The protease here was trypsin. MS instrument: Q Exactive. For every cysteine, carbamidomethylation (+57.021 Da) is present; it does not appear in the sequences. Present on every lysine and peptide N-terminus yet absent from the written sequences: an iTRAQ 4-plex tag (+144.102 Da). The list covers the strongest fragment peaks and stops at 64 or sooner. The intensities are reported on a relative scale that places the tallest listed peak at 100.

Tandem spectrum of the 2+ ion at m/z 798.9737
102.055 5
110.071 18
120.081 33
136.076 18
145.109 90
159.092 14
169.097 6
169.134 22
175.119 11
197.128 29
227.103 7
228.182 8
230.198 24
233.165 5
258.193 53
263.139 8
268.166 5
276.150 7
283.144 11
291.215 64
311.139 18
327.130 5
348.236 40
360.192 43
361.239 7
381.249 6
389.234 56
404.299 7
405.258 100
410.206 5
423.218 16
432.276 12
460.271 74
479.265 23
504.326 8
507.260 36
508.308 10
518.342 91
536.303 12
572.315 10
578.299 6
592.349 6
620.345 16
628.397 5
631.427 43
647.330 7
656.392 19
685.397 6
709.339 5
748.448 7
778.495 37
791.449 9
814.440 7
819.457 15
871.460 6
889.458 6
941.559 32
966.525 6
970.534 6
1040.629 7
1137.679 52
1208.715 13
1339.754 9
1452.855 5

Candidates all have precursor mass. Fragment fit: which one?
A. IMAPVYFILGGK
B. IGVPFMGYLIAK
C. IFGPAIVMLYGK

The peptide is IMAPVYFILGGK (A). Matched b and y ions: 17 for A, 3 for B and 5 for C.

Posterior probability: 0.99
Fragment ions:
* 120.081 = immonium F
* 136.076 = immonium Y
* 145.109 = cleaved tag
* 169.097 = int(AP)
* 169.134 = int(PV-CO)
* 197.128 = int(PV)
* 230.198 = a1
* 258.193 = b1
* 263.139 = int(VY)
* 268.166 = int(APV)
* 283.144 = int(YF-CO)
* 291.215 = y1
* 311.139 = int(YF)
* 348.236 = y2
* 360.192 = int(PVY)
* 361.239 = a2
* 389.234 = b2
* 405.258 = y3
* 410.206 = int(VYF)
* 432.276 = a3
* 460.271 = b3
* 507.260 = int(PVYF)
* 518.342 = y4
* 620.345 = int(PVYFI)
* 628.397 = a5
* 631.427 = y5
* 656.392 = b5
* 778.495 = y6
* 819.457 = b6
* 941.559 = y7
* 966.525 = b7
* 1040.629 = y8
* 1137.679 = y9
* 1208.715 = y10
* 1339.754 = y11